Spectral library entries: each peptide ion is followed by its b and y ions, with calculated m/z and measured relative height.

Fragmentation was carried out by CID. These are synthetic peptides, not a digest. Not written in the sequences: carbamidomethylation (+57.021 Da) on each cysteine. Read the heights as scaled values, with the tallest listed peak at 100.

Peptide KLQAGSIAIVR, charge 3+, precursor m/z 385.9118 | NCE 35
1. mz=175.119; height=21; annotation=y1
2. mz=185.626; height=9; annotation=b3++
3. mz=194.139; height=13; annotation=y3++
4. mz=229.658; height=37; annotation=y4++
5. mz=242.186; height=1; annotation=b2
6. mz=274.187; height=36; annotation=y2
7. mz=286.200; height=17; annotation=y5++
8. mz=293.171; height=3; annotation=b6++
9. mz=329.716; height=4; annotation=y6++
10. mz=349.713; height=51; annotation=b7++
11. mz=358.227; height=2; annotation=y7++
12. mz=370.245; height=10; annotation=b3
13. mz=387.271; height=8; annotation=y3
14. mz=441.282; height=20; annotation=b4
15. mz=457.775; height=2; annotation=y9++
16. mz=458.309; height=100; annotation=y4
17. mz=491.308; height=6; annotation=b10++
18. mz=498.303; height=2; annotation=b5
19. mz=514.317; height=2; annotation=y10++
20. mz=571.393; height=4; annotation=y5
21. mz=585.336; height=21; annotation=b6
22. mz=658.425; height=2; annotation=y6
23. mz=698.420; height=30; annotation=b7
24. mz=769.457; height=7; annotation=b8

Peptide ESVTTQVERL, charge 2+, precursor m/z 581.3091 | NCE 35
1. mz=217.082; height=4; annotation=b2
2. mz=288.203; height=51; annotation=y2
3. mz=316.150; height=4; annotation=b3
4. mz=322.690; height=2; annotation=y5++
5. mz=373.214; height=3; annotation=y6++
6. mz=417.198; height=79; annotation=b4
7. mz=423.738; height=15; annotation=y7++
8. mz=473.272; height=15; annotation=y8++
9. mz=515.762; height=68; annotation=b9++
10. mz=516.314; height=100; annotation=y4
11. mz=518.246; height=5; annotation=b5
12. mz=644.373; height=62; annotation=y5
13. mz=646.304; height=8; annotation=b6
14. mz=745.373; height=67; annotation=b7
15. mz=846.468; height=55; annotation=y7
16. mz=874.415; height=7; annotation=b8
17. mz=945.536; height=10; annotation=y8
18. mz=1030.516; height=3; annotation=b9

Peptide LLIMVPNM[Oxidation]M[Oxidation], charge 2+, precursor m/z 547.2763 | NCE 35
1. mz=166.053; height=2; annotation=y1
2. mz=227.175; height=2; annotation=b2
3. mz=313.089; height=7; annotation=y2
4. mz=340.259; height=3; annotation=b3
5. mz=471.300; height=11; annotation=b4
6. mz=524.184; height=100; annotation=y4
7. mz=570.368; height=70; annotation=b5
8. mz=623.253; height=13; annotation=y5
9. mz=754.293; height=3; annotation=y6
10. mz=781.464; height=3; annotation=b7
11. mz=867.377; height=1; annotation=y7
12. mz=928.499; height=4; annotation=b8

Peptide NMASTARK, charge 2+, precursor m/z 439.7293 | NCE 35
1. mz=147.113; height=10; annotation=y1
2. mz=246.091; height=36; annotation=b2
3. mz=281.669; height=4; annotation=y5++
4. mz=303.214; height=4; annotation=y2
5. mz=317.128; height=36; annotation=b3
6. mz=366.677; height=2; annotation=b7++
7. mz=374.251; height=12; annotation=y3
8. mz=382.708; height=26; annotation=y7++
9. mz=404.160; height=6; annotation=b4
10. mz=475.299; height=16; annotation=y4
11. mz=505.208; height=7; annotation=b5
12. mz=562.331; height=57; annotation=y5
13. mz=633.368; height=100; annotation=y6
14. mz=732.346; height=10; annotation=b7
15. mz=764.408; height=1; annotation=y7

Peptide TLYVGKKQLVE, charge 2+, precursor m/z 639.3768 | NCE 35
1. mz=215.139; height=15; annotation=b2
2. mz=247.129; height=5; annotation=y2
3. mz=331.697; height=8; annotation=b6++
4. mz=360.213; height=3; annotation=y3
5. mz=378.202; height=34; annotation=b3
6. mz=401.245; height=5; annotation=y7++
7. mz=450.779; height=10; annotation=y8++
8. mz=459.774; height=4; annotation=b8++
9. mz=477.271; height=9; annotation=b4
10. mz=488.271; height=3; annotation=y4
11. mz=516.316; height=33; annotation=b9++
12. mz=532.311; height=100; annotation=y9++
13. mz=534.292; height=6; annotation=b5
14. mz=565.850; height=82; annotation=b10++
15. mz=588.853; height=8; annotation=y10++
16. mz=616.366; height=15; annotation=y5
17. mz=662.387; height=1; annotation=b6
18. mz=744.461; height=5; annotation=y6
19. mz=790.482; height=5; annotation=b7
20. mz=801.483; height=43; annotation=y7
21. mz=900.551; height=28; annotation=y8
22. mz=918.541; height=5; annotation=b8
23. mz=1031.625; height=10; annotation=b9
24. mz=1063.615; height=18; annotation=y9
25. mz=1130.693; height=3; annotation=b10

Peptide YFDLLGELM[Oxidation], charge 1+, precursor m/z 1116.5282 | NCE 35
1. mz=408.180; height=1; annotation=y3
2. mz=426.166; height=7; annotation=b3
3. mz=465.201; height=12; annotation=y4
4. mz=539.250; height=5; annotation=b4
5. mz=578.285; height=18; annotation=y5
6. mz=652.334; height=19; annotation=b5
7. mz=691.370; height=16; annotation=y6
8. mz=709.356; height=7; annotation=b6
9. mz=806.396; height=8; annotation=y7
10. mz=838.398; height=69; annotation=b7
11. mz=951.482; height=100; annotation=b8
12. mz=953.465; height=1; annotation=y8

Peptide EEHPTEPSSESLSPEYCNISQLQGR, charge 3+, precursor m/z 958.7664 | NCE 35
1. mz=360.199; height=10; annotation=y3
2. mz=473.283; height=18; annotation=y4
3. mz=594.252; height=1; annotation=b5
4. mz=601.342; height=12; annotation=y5
5. mz=619.801; height=4; annotation=y10++
6. mz=662.289; height=10; annotation=b12++
7. mz=684.322; height=1; annotation=y11++
8. mz=688.374; height=70; annotation=y6
9. mz=705.805; height=38; annotation=b13++
10. mz=723.294; height=10; annotation=b6
11. mz=732.849; height=100; annotation=y12++
12. mz=776.365; height=50; annotation=y13++
13. mz=801.458; height=11; annotation=y7
14. mz=818.852; height=6; annotation=b15++
15. mz=820.347; height=2; annotation=b7
16. mz=832.907; height=4; annotation=y14++
17. mz=876.423; height=8; annotation=y15++
18. mz=900.384; height=16; annotation=b16++
19. mz=907.379; height=2; annotation=b8
20. mz=915.501; height=17; annotation=y8
21. mz=940.944; height=5; annotation=y16++
22. mz=980.399; height=7; annotation=b17++
23. mz=994.411; height=3; annotation=b9
24. mz=1037.421; height=8; annotation=b18++
25. mz=1075.531; height=23; annotation=y9
26. mz=1076.502; height=30; annotation=y19++
27. mz=1093.963; height=66; annotation=b19++
28. mz=1123.454; height=5; annotation=b10
29. mz=1137.479; height=16; annotation=b20++
30. mz=1201.508; height=34; annotation=b21++
31. mz=1210.486; height=4; annotation=b11
32. mz=1238.595; height=9; annotation=y10
33. mz=1240.074; height=6; annotation=y22++
34. mz=1258.050; height=28; annotation=b22++
35. mz=1308.603; height=3; annotation=y23++
36. mz=1322.079; height=50; annotation=b23++
37. mz=1323.570; height=33; annotation=b12
38. mz=1350.590; height=5; annotation=b24++
39. mz=1367.637; height=2; annotation=y11
40. mz=1410.602; height=37; annotation=b13
41. mz=1464.690; height=39; annotation=y12
42. mz=1551.722; height=11; annotation=y13
43. mz=1636.697; height=3; annotation=b15
44. mz=1799.761; height=2; annotation=b16